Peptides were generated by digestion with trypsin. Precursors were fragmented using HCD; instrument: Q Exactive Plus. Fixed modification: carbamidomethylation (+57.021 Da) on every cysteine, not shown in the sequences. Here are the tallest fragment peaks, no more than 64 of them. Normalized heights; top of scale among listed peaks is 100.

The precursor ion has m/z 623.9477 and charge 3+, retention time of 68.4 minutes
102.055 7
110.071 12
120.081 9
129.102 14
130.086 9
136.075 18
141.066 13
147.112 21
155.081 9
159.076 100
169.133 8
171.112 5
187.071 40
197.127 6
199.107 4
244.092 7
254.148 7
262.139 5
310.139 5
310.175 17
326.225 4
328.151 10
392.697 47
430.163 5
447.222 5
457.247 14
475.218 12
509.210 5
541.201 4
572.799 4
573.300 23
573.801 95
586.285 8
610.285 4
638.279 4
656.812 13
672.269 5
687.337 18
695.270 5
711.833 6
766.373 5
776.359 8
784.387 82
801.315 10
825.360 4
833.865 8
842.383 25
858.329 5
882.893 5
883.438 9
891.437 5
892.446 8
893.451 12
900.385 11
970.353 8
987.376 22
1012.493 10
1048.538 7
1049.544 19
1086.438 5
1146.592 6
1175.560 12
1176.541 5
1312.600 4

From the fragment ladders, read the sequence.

Converting the precursor at m/z 623.9477 (3+) to neutral mass gives 1868.821 Da.

We read the y series from the C-terminus, starting from water plus a proton (19.018):
y1 147.112: +128.094 = K
y2 310.175: +163.063 = Y
y3 457.247: +147.072 = F
y4 586.285: +129.038 = E
y5 687.337: +101.052 = T
y6 784.387: +97.050 = P
y8 1012.493: +228.106 = maybe D + L/I, or E + V, or M + P; order not shown
y9 1175.560: +163.067 = Y
y10 1312.600: +137.040 = H
End of the y ladder to MH+: 557.23 = a gap of unknown composition

b ions: N-terminus first, starting mass one proton (1.007):
b ion 187.071: +186.064 = maybe W, or A + D, or E + G; order not shown
b ion 695.270: +508.199 = a gap of unknown composition
b ion 858.329: +163.059 = Y
b ion 987.376: +129.047 = E
b ion 1086.438: +99.062 = V

From b 187.071, y 1312.600 and the neutral mass: 371.16 = a gap of unknown composition

From these steps alone: [gap 186.064][gap 371.16]HYEVPTEFYK.

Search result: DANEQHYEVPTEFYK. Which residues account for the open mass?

Gap 186.064 -> DA (186.064)
Gap 371.16 -> NEQ (371.144)
Its calculated mass is 1868.822 Da, and the precursor gives 1868.821.

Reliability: near certain, 99%
Assigned peaks:
a2 159.076
y6 784.387
y6^2 392.697
b2 187.071
y13^2 842.383
b8 987.376
y1 147.112
Y immonium 136.075
y5 687.337
y2 310.175
y1-H2O 129.102
y3 457.247
y10^2 656.812
H immonium 110.071
internal PTEF 475.218
y9 1175.560
internal PTE 328.151
y8 1012.493
F immonium 120.081
y1-NH3 130.086
y13-NH3^2 833.865
internal VP-CO 169.133
b8-NH3 970.353
y12-H2O^2 776.359
y4 586.285
E immonium 102.055
internal NE 244.092
internal VP 197.127
y11-H2O^2 711.833
internal PTE-H2O 310.139
internal NEQH 509.210
b9 1086.438
y6-H2O 766.373
internal PT-CO 171.112
b7 858.329
b6 695.270
internal PTEFY 638.279
internal PT 199.107
y10 1312.600